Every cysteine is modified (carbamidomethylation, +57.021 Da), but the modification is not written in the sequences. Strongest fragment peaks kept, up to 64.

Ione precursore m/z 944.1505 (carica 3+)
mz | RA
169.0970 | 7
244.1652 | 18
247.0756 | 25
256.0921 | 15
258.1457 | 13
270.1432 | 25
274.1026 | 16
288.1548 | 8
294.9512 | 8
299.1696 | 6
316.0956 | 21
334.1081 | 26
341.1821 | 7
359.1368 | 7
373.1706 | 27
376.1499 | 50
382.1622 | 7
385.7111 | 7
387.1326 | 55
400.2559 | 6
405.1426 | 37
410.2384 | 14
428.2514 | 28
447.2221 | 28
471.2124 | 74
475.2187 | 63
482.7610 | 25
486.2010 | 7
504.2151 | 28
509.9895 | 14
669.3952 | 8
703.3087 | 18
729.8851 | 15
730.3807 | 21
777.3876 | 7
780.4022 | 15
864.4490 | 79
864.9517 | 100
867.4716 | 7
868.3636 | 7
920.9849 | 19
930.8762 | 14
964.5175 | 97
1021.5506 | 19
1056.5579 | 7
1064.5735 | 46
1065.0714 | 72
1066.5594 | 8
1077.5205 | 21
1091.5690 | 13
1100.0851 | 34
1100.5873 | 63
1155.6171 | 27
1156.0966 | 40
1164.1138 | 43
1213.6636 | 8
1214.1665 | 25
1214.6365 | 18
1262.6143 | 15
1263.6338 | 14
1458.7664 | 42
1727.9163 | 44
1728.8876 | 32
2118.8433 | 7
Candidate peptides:
#1 MDSAVQASLSLPATPVGKGTENTFPSPK (prob. 99%)
Modified residues: none; Molecular formula: C123H200N32O42S; Theoretical neutral mass: 2829.4219 Da; Intensity explained: 70%; Cleavages seen: 15 of 27; Protein: Nuclear distribution protein nudE-like 1 (NDEL1, Q9GZM8); Organism: Homo sapiens
Fragment matches:
169.0970	PA internal
244.1652	y2
247.0756	b2
256.0921	DSA-H2O internal
258.1457	SAV internal
270.1432	PAT internal
274.1026	DSA internal
288.1548	SLS internal
299.1696	AVQ internal
316.0956	b3-H2O
334.1081	b3
373.1706	DSAV internal
387.1326	b4-H2O
405.1426	b4
410.2384	y4-H2O
428.2514	y4
486.2010	b5-H2O
504.2151	b5
703.3087	b7
729.8851	y14 2+
730.3807	y14 2+ isotope
780.4022	y15 2+
864.4490	y17 2+
864.9517	y17 2+ isotope
920.9849	y18 2+
964.5175	y19 2+
1064.5735	y21 2+
1065.0714	y21 2+ isotope
1077.5205	y10
1091.5690	y22-NH3 2+
1100.0851	y22 2+
1100.5873	y22 2+ isotope
1155.6171	y23-NH3 2+
1164.1138	y23 2+
1213.6636	y24 2+
1262.6143	y12
1458.7664	y14
1727.9163	y17

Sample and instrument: Sample origin: Homo sapiens. Proteins were subjected to digestion with trypsin. Dissociation method: HCD.